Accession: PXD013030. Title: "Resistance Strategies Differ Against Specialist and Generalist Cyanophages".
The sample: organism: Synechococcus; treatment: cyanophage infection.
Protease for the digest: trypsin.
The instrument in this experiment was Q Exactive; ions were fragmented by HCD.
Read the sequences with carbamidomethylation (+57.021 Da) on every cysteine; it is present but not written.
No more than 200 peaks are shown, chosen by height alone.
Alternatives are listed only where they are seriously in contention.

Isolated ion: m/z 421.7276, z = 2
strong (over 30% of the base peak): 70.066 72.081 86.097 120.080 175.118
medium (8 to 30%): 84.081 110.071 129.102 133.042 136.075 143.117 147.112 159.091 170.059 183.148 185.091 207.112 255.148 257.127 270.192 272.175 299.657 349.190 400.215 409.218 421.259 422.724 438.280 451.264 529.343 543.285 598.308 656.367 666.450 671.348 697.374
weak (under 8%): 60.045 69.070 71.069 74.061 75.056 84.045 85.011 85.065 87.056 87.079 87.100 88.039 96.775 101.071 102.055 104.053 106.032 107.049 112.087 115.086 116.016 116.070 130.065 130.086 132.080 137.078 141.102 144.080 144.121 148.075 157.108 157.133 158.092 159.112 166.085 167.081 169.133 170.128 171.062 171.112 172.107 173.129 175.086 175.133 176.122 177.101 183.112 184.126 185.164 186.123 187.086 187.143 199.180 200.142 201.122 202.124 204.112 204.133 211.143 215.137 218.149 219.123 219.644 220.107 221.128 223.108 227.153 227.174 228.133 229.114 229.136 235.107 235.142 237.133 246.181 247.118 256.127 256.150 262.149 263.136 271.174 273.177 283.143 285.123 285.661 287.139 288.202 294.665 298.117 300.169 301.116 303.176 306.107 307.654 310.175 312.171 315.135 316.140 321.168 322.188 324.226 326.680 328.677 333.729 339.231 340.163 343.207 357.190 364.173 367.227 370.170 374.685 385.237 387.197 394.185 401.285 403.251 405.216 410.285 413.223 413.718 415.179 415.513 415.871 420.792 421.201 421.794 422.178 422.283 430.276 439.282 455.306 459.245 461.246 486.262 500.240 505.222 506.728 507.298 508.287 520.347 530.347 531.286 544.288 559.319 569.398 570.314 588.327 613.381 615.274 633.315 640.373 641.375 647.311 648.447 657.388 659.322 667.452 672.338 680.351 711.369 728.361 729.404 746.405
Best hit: WLGVPDR, probability 0.95
Formula: C39H59N11O10; Calculated mass: 841.4446 Da; Error: -4.7 ppm; Bond coverage: 5 of 6; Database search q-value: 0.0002
Ion assignments: imm L/I at 86.097, imm P at 70.066, imm V at 72.081, y1 at 175.118, y5 at 543.285, imm W at 159.091, a2 at 272.175, y6 at 656.367, y3 at 387.197, y5+i at 544.288, imm R-NH3 at 112.087, imm L/I+i at 87.100, y1-NH3 at 158.092, y3-NH3 at 370.170, imm D at 88.039, a2+i at 273.177, b2 at 300.169, y4 at 486.262, imm P+i at 71.069, b3 at 357.190, y1-H2O at 157.108, y1+i at 176.122
Further peaks fit a co-eluting peptide: RLPACPPLLVK (3+, m/z 421.92): y1 at 147.112, y2 at 246.181, b2 at 270.192, b4 at 438.280, y5 at 569.398, b5 at 598.308, y6 at 666.450